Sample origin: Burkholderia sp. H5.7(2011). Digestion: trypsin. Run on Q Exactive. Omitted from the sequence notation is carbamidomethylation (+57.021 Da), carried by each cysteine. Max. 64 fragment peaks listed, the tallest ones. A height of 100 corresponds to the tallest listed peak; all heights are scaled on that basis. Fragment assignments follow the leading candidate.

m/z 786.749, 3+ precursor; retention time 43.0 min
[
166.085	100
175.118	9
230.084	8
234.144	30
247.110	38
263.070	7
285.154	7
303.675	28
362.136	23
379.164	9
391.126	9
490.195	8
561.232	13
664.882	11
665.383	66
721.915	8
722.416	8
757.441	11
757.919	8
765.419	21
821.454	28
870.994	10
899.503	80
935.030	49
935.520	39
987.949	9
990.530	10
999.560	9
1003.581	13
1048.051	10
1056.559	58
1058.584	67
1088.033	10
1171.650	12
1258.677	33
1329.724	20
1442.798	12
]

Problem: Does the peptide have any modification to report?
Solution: Yes, it has oxidation on M2.

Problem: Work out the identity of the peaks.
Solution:
- 234.144: y2 +SK
- 1058.584: y9
- 1171.650: y10 +I
- 1258.677: y11 +S
- 1329.724: y12 +A
- 665.383: y12++
- 1442.798: y13 +L
- 721.915: y13++
- 757.441: y14++ +A
- 821.454: y15++ +Q
- 870.994: y16++ +V
- 899.503: y17++ +G
- 935.030: y18++ +A
- 1056.559: y20++ +DQ
- 247.110: b2 +VM(+15.99)
- 362.136: b3 +D
- 490.195: b4 +Q
- 561.232: b5 +A
- 990.530: y19-NH3++
- 1048.051: y20-NH3++
- 765.419: precursor-CH4SO+++
- 263.070: internal M(+15.99)D
- 285.154: internal GVQ
- 391.126: internal M(+15.99)DQ
- 722.416: y13++ M+1

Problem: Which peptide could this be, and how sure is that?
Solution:
#1 VM(+15.99)DQAGVQALASIPSREELLSK (confident)

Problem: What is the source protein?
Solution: Large ribosomal subunit protein uL10 (rplJ, A0AB74D499, Burkholderia ubonensis), residues 116 to 137.

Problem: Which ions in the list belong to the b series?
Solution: b2, b3, b4 and b5.

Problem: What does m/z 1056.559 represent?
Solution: At m/z 1056.559: y20++, corresponding to the last 20 residues (DQAGVQALASIPSREELLSK), charge 2+.